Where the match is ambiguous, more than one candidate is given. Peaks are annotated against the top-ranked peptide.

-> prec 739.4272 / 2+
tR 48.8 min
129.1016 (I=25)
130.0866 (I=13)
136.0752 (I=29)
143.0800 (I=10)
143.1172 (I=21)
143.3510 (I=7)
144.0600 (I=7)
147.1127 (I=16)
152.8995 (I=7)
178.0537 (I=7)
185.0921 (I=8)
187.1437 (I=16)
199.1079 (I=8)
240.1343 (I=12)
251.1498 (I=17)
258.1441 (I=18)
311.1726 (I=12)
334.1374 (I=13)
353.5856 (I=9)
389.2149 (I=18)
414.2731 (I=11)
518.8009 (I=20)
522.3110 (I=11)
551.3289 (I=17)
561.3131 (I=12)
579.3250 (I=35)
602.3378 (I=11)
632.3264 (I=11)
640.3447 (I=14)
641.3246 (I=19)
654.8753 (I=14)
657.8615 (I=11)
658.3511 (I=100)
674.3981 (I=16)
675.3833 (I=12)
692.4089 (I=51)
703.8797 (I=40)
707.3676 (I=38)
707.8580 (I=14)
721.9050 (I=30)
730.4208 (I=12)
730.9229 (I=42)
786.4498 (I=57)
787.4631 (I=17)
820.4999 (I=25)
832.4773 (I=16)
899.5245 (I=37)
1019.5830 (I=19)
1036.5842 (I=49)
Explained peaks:
* 147.1127 = y1
* 389.2149 = y3
* 658.3511 = y6
* 786.4498 = y7
* 899.5245 = y8
* 1036.5842 = y9
* 518.8009 = y9^2
* 579.3250 = b6
* 692.4089 = b7
* 820.4999 = b8
* 602.3378 = b12^2
* 129.1016 = y1-H2O
* 130.0866 = y1-NH3
* 258.1441 = y2-NH3
* 640.3447 = y6-H2O
* 641.3246 = y6-NH3
* 1019.5830 = y9-NH3
* 311.1726 = b4-H2O
* 561.3131 = b6-H2O
* 674.3981 = b7-H2O
* 657.8615 = b13-NH3^2
* 143.1172 = a2
* 551.3289 = a6
* 730.4208 = precursor-H2O^2
* 730.9229 = precursor-NH3^2
* 199.1079 = internal PT
* 251.1498 = internal LH
Candidate: GIGTLHLKPTANQK
Confidence in the match: very strong, 99%
Monoisotopic mass: 1476.8413 Da | Precursor error: -1.0 ppm | Matched intensity: 67% | Bond coverage: 7 of 13 | Protein match: Nuclear pore complex protein Nup50 (NUP50, Q9UKX7) | Position in protein: 377-390 | Stretches of unproven order: G1-L5, P9-A11

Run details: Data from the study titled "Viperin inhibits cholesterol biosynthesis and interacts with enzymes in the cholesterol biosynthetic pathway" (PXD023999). The sample originates from Homo sapiens. Experimental condition: strain: HEK293T; material: cells; genotype: 3x-FLAG empty vector; treatment: anti-FLAG pull-down; extract: anti-FLAG immunoprecipitation. Protease for the digest: trypsin. Run on Orbitrap Fusion, fragmented with HCD.